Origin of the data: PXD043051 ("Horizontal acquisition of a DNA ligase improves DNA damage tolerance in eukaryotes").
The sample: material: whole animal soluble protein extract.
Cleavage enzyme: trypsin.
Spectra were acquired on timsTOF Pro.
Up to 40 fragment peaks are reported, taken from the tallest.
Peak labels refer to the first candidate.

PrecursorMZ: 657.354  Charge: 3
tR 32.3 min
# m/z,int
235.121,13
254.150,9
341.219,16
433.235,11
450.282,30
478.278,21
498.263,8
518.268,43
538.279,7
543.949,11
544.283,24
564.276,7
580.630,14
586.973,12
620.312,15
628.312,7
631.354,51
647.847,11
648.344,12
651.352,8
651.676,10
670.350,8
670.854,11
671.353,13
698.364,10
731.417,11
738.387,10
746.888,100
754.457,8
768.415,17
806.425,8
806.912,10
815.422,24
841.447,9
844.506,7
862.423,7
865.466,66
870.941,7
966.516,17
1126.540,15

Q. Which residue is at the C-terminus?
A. That is arginine (R).

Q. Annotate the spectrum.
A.
mz,ion
518.27,y5
631.35,y6
768.42,y7
865.47,y8
433.24,y8++
966.52,y9
1126.54,y10
620.31,y11++
698.36,y13++
746.89,y14++
815.42,y15++
543.95,y15+++
341.22,b3
478.28,b4
731.42,b7
844.51,b8
670.35,b12++
738.39,y14-NH3++
806.43,y15-H2O++
806.91,y15-NH3++
870.94,y16-NH3++
544.28,b10-H2O++
450.28,a4
651.35,precursor-H2O+++
651.68,precursor-NH3+++
235.12,internal-HP
254.15,internal-PGV
628.31,internal-PGVIC(cam)T
670.85,b12++ M+1
671.35,b12++ M+2

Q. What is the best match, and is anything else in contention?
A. LVQHPGVIC(cam)TPHLGANTR, very high, 99%